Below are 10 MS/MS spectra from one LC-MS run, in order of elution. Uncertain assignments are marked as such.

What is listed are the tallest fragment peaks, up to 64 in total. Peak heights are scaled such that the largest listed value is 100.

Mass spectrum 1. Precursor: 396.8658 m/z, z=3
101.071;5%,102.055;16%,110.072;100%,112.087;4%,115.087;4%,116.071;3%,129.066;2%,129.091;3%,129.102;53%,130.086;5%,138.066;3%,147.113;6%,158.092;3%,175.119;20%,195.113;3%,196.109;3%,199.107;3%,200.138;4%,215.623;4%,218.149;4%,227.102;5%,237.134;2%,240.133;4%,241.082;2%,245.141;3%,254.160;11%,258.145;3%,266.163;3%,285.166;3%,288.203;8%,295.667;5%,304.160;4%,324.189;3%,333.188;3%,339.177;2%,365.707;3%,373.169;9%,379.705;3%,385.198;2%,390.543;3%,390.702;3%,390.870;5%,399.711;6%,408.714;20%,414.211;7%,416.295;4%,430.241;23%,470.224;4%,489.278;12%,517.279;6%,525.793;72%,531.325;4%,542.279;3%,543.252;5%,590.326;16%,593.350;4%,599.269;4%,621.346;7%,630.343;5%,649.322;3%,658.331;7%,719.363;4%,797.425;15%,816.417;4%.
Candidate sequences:
- KT(fo)DPETGKER (high, 85%)
Peak assignments:
m/z 102.055: immonium E
m/z 112.087: immonium R-17
m/z 158.092: y1-17
m/z 175.119: y1
m/z 227.102: b4-17^2+
m/z 240.133: b2-18
m/z 245.141: y4^2+
m/z 258.145: b2
m/z 295.667: y5^2+
m/z 304.160: y2
m/z 373.169: b3
m/z 399.711: y7-18^2+
m/z 408.714: y7^2+
m/z 470.224: b4
m/z 489.278: y4
m/z 590.326: y5
m/z 599.269: b5
m/z 719.363: y6
m/z 816.417: y7

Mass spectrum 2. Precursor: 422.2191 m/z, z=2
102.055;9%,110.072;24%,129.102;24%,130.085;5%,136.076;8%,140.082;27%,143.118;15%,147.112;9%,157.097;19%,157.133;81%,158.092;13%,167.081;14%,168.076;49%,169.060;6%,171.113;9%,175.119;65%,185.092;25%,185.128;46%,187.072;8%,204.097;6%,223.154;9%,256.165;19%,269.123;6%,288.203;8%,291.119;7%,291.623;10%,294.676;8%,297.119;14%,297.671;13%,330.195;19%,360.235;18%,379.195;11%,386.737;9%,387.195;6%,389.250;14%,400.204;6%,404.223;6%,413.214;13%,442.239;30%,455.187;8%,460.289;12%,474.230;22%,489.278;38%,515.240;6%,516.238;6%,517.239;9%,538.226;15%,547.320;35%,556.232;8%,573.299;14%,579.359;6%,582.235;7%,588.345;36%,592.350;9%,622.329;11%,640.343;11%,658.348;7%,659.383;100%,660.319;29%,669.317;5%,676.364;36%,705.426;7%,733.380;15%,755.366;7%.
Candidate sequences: unassigned

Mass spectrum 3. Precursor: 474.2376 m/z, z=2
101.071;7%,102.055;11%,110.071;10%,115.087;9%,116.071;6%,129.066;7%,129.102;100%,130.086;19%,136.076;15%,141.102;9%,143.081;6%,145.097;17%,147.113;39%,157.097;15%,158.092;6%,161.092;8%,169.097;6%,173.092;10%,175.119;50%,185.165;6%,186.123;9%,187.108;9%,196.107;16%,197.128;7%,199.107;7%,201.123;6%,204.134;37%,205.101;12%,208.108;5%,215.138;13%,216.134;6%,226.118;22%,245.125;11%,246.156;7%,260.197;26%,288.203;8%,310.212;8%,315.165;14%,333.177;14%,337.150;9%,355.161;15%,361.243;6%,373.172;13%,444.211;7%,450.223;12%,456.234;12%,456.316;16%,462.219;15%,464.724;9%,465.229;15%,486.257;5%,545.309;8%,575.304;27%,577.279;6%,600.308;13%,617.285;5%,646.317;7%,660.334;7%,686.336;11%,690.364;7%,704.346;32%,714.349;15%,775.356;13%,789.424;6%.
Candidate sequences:
- (fo)-SKELEEGK (high, 90%)
Peak assignments:
m/z 102.055: immonium E
m/z 129.102: y1-18
m/z 130.086: y1-17
m/z 147.113: y1
m/z 186.123: y2-18
m/z 187.108: y2-17
m/z 204.134: y2
m/z 216.134: a2
m/z 226.118: b2-18
m/z 315.165: y3-18
m/z 333.177: y3
m/z 355.161: b3-18
m/z 373.172: b3
m/z 444.211: y4-18
m/z 462.219: y4
m/z 465.229: p-18^2+
m/z 486.257: b4
m/z 575.304: y5
m/z 686.336: y6-18
m/z 704.346: y6

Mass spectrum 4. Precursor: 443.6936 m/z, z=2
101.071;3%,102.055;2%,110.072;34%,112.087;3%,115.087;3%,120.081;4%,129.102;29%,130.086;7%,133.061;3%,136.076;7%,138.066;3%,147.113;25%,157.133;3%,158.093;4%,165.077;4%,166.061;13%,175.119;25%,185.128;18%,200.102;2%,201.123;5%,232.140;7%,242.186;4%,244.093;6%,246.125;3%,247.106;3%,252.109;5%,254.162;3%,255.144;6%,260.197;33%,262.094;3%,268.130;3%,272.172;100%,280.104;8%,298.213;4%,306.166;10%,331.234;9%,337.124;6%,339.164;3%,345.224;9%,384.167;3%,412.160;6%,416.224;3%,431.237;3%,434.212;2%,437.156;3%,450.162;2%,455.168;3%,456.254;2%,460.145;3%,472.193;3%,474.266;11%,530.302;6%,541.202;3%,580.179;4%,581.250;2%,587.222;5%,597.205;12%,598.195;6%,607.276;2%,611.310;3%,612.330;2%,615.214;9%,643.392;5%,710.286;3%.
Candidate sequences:
- (fo)-HNGYDPR (high, 90%)
Peak assignments:
m/z 110.072: immonium H
m/z 112.087: immonium R-17
m/z 136.076: immonium Y
m/z 138.066: a1
m/z 158.093: y1-17
m/z 166.061: b1
m/z 175.119: y1
m/z 252.109: a2
m/z 254.162: y2-18
m/z 255.144: y2-17
m/z 262.094: b2-18
m/z 272.172: y2
m/z 280.104: b2
m/z 337.124: b3
m/z 450.162: int NGYD
m/z 587.222: a5
m/z 597.205: b5-18
m/z 615.214: b5

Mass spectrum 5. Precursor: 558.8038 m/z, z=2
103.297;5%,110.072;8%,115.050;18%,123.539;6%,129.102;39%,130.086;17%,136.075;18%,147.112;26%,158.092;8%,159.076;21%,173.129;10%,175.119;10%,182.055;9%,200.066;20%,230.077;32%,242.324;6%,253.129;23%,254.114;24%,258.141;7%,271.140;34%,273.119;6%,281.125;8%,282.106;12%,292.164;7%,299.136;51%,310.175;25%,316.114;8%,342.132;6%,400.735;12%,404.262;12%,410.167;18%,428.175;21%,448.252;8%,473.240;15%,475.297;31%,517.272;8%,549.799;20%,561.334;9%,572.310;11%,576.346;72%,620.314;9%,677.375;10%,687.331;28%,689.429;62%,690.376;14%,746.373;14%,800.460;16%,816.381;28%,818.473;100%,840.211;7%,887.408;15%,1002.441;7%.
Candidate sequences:
- (fo)-NGVELTATRK (moderate, 80%)
Peak assignments:
m/z 115.050: a1
m/z 129.102: y1-18
m/z 130.086: y1-17
m/z 147.112: y1
m/z 182.055: b2-18
m/z 200.066: b2
m/z 271.140: a3
m/z 281.125: b3-18
m/z 282.106: b3-17
m/z 299.136: b3
m/z 400.735: y7-18^2+
m/z 404.262: y3
m/z 410.167: b4-18
m/z 428.175: b4
m/z 475.297: y4
m/z 549.799: p-18^2+
m/z 576.346: y5
m/z 689.429: y6
m/z 800.460: y7-18
m/z 818.473: y7

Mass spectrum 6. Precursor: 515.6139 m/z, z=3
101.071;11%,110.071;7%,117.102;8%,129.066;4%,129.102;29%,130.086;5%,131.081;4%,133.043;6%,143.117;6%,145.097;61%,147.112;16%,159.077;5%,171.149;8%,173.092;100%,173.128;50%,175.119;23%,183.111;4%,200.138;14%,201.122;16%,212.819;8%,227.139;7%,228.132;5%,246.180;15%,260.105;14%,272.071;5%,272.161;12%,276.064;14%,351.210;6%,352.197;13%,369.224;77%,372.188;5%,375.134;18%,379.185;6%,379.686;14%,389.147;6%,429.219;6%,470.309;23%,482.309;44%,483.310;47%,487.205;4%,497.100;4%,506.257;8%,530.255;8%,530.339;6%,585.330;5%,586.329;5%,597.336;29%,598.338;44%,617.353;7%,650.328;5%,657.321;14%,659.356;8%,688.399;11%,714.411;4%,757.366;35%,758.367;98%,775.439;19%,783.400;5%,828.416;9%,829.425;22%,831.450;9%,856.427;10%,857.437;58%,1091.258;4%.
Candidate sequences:
- NLKEDGISAAK(cam)DVK (very low, 35%)
- NLKEDGISAAKD(cam)VK (very low, 35%)
The doubt is over which residue is modified.
Peak assignments (best match):
m/z 129.102: y1-18
m/z 130.086: y1-17
m/z 147.112: y1
m/z 200.138: a2
m/z 228.132: b2
m/z 246.180: y2
m/z 429.219: b8^2+
m/z 617.353: y5
m/z 650.328: b12^2+
m/z 657.321: b6
m/z 659.356: y12^2+
m/z 688.399: y6
m/z 775.439: y7
m/z 857.437: b8

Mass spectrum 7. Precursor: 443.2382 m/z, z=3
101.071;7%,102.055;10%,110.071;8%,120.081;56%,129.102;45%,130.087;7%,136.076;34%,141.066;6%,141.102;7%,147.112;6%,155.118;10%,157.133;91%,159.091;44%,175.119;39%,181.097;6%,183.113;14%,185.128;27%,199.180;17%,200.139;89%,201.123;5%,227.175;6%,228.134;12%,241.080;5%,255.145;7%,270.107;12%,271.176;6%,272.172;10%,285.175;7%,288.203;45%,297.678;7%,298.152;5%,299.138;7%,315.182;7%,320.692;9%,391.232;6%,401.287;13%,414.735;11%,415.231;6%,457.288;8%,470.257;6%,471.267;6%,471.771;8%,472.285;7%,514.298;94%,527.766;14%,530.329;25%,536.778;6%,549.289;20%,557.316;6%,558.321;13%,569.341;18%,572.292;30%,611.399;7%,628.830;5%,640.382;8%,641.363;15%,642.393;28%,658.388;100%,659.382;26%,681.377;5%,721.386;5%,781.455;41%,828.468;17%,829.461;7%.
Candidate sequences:
- ALAS(fo)EWKPEIR (high, 85%)
Peak assignments:
m/z 102.055: immonium E
m/z 157.133: a2
m/z 159.091: immonium W
m/z 175.119: y1
m/z 185.128: b2
m/z 271.176: y2-17
m/z 288.203: y2
m/z 414.735: y6^2+
m/z 470.257: y7-18^2+
m/z 514.298: y4
m/z 527.766: y8-18^2+
m/z 536.778: y8^2+
m/z 572.292: y9^2+
m/z 628.830: y10^2+
m/z 642.393: y5
m/z 828.468: y6

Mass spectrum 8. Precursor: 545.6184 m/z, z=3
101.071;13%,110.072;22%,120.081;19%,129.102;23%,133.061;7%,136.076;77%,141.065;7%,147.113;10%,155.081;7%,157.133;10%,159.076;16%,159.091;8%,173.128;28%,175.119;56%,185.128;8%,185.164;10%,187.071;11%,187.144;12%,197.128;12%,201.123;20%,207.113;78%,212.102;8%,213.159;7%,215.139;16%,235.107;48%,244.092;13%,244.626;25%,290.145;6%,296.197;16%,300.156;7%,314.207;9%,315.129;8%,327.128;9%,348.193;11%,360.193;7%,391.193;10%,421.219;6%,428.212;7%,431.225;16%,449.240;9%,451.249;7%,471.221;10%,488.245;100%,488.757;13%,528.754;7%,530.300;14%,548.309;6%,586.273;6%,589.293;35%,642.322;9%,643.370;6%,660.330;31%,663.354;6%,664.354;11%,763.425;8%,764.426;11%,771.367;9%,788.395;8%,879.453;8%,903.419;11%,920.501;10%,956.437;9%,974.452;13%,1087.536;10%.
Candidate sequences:
- AYLTVLADQATPTN(deam)R (very high, 99%)
Peak assignments:
m/z 101.071: immonium Q
m/z 136.076: immonium Y
m/z 157.133: int LA-28
m/z 159.076: int AD-28
m/z 173.128: int TV-28
m/z 175.119: y1
m/z 185.128: int LA
m/z 185.164: int VL-28
m/z 187.071: int AD
m/z 187.144: int LT-28
m/z 197.128: int LT-18
m/z 201.123: int TV
m/z 207.113: a2
m/z 213.159: int VL
m/z 215.139: int LT
m/z 235.107: b2
m/z 244.092: int DQ
m/z 244.626: y4^2+
m/z 290.145: y2
m/z 296.197: int LTV-18
m/z 300.156: int LAD
m/z 314.207: int LTV
m/z 315.129: int ADQ
m/z 348.193: b3
m/z 391.193: y3
m/z 428.212: int LADQ
m/z 431.225: b4-18
m/z 449.240: b4
m/z 471.221: y4-17
m/z 488.245: y4
m/z 530.300: b5-18
m/z 548.309: b5
m/z 589.293: y5
m/z 642.322: y6-18
m/z 660.330: y6
m/z 771.367: y7-17
m/z 788.395: y7
m/z 903.419: y8
m/z 956.437: y9-18
m/z 974.452: y9
m/z 1087.536: y10

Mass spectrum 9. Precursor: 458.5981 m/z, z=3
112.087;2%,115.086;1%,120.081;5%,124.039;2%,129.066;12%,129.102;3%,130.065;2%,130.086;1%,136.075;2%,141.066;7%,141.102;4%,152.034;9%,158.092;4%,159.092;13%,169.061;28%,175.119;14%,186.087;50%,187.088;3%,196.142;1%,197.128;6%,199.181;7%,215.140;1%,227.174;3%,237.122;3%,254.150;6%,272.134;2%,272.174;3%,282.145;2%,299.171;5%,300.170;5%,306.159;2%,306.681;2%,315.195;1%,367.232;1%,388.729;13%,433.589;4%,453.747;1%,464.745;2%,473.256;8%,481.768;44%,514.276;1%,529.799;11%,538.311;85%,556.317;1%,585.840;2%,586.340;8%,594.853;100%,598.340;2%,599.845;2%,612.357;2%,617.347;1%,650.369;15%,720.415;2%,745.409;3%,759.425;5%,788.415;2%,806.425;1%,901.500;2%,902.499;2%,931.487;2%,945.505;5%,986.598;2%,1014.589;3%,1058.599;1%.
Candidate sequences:
- GQILWFR(me)GLNR (moderate, 80%)
Peak assignments:
m/z 112.087: immonium R-17
m/z 120.081: immonium F
m/z 158.092: a2
m/z 159.092: immonium W
m/z 169.061: b2-17
m/z 175.119: y1
m/z 186.087: b2
m/z 199.181: int IL-28
m/z 227.174: int IL
m/z 272.134: y2-17
m/z 272.174: int LW-28
m/z 282.145: b3-17
m/z 299.171: b3
m/z 300.170: int LW
m/z 306.681: y5-17^2+
m/z 315.195: y5^2+
m/z 388.729: y6^2+
m/z 473.256: y7-17^2+
m/z 481.768: y7^2+
m/z 529.799: y8-17^2+
m/z 538.311: y8^2+
m/z 586.340: y9-17^2+
m/z 594.853: y9^2+
m/z 598.340: b5
m/z 612.357: y5-17
m/z 650.369: y10-17^2+
m/z 745.409: b6
m/z 759.425: y6-17
m/z 945.505: y7-17

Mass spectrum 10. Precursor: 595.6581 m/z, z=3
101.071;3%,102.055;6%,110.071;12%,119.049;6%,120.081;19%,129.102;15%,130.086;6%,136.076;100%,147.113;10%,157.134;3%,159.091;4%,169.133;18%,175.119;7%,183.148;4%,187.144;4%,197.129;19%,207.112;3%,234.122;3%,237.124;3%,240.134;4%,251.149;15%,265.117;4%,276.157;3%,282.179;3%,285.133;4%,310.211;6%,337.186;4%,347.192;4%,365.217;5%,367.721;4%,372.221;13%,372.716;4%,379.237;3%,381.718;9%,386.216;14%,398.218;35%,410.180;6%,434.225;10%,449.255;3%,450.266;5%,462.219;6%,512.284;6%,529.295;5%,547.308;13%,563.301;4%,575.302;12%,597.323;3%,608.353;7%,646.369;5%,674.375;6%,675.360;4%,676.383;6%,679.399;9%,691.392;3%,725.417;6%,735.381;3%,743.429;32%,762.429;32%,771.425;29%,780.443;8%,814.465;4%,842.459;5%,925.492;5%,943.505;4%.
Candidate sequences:
- IHFPLATYAPVIS(fo)AEK (moderate, 75%)
Peak assignments:
m/z 102.055: immonium E
m/z 110.071: immonium H
m/z 120.081: immonium F
m/z 129.102: y1-18
m/z 130.086: y1-17
m/z 136.076: immonium Y
m/z 147.113: y1
m/z 169.133: int PV-28
m/z 197.129: int PV
m/z 237.124: int TY-28
m/z 251.149: b2
m/z 265.117: int TY
m/z 276.157: y2
m/z 282.179: int PLA
m/z 285.133: int HF
m/z 310.211: int PVI
m/z 347.192: y3
m/z 381.718: b7-18^2+
m/z 386.216: y7^2+
m/z 398.218: b3
m/z 462.219: y4
m/z 575.302: y5
m/z 608.353: b5
m/z 674.375: y6
m/z 679.399: b6
m/z 762.429: b7-18
m/z 771.425: y7
m/z 780.443: b7
m/z 842.459: y8
m/z 925.492: b8-18
m/z 943.505: b8

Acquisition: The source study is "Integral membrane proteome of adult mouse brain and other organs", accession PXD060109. Derived from Mus musculus. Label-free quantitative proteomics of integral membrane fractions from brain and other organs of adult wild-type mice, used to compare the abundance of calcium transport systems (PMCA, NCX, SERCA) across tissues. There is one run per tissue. Experimental condition: genotype: wild type; material: forebrain; extract: integral membrane fraction (carbonate-extracted); time: adult. Digest: trypsin.